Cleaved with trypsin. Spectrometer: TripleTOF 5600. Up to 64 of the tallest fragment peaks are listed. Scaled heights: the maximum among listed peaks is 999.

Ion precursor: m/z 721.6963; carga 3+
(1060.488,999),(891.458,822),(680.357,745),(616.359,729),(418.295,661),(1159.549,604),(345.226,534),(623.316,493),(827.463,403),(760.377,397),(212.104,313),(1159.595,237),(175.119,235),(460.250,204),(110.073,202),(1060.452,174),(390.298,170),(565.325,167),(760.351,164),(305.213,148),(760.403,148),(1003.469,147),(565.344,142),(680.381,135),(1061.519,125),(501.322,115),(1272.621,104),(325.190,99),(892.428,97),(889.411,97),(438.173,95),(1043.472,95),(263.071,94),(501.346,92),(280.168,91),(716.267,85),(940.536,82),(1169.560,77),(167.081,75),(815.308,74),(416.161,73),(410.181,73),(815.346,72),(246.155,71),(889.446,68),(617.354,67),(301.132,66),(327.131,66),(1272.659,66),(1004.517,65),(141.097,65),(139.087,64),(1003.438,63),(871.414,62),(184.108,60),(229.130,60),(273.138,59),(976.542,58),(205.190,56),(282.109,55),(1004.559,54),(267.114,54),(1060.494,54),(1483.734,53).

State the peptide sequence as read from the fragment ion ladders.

Precursor (3+) at m/z 721.6963: neutral mass 2162.067 Da.

The y-ion series, read from the C-terminus, with a start of 19.018 (water plus a proton):
y1 175.119: +156.101 = R
y2 246.155: +71.036 = A
y3 345.226: +99.071 = V
y4 460.250: +115.024 = D
y5 623.316: +163.066 = Y
y6 760.377: +137.061 = H
y7 889.411: +129.034 = E
y8 1003.469: +114.058 = N
y9 1060.488: +57.019 = G
y10 1159.549: +99.061 = V
y11 1272.621: +113.072 = L/I
y13 1483.734: +211.113 = a gap, perhaps N + P
Step from the last y ion to MH+: 679.34 = a gap of unknown composition

The b series is read from the N-terminus and starts from a proton (1.007):
b1 418.295: +417.288 = L/I with the terminal +304.21
b2 565.325: +147.030 = M(+15.99)
b3 680.357: +115.032 = D
b5 891.458: +211.101 = a gap, perhaps N + P
b6 1004.559: +113.101 = L/I

Partial sequence: (itraq8)-LM(ox)D<211.101>LVGNEHYDVAR. L is written for L/I.

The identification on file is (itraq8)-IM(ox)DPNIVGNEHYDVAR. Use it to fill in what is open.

The gap of 211.101 is PN, calculated 211.096.
Whole peptide: calculated 2162.073 Da, measured 2162.067.

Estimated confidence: 99%
Peaks accounted for:
y1: 175.119
y2: 246.155
y3: 345.226
y4: 460.250
y5: 623.316
y6: 760.377
y7: 889.411
y8: 1003.469
y9: 1060.488
y10: 1159.549
y11: 1272.621
y13: 1483.734
b1: 418.295
b2: 565.325
b3: 680.357
b5: 891.458
b6: 1004.559
y2-NH3: 229.130
y7-H2O: 871.414
y9-NH3: 1043.472
b3-CH4SO: 616.359
b5-CH4SO: 827.463
b6-CH4SO: 940.536
a1: 390.298
a6: 976.542
internal PN-CO: 184.108
internal PN: 212.104
internal M(ox)D: 263.071
internal HY: 301.132
internal PNI: 325.190
internal DPN: 327.131
internal GNEH: 438.173
imm H: 110.073
tag ion: 305.213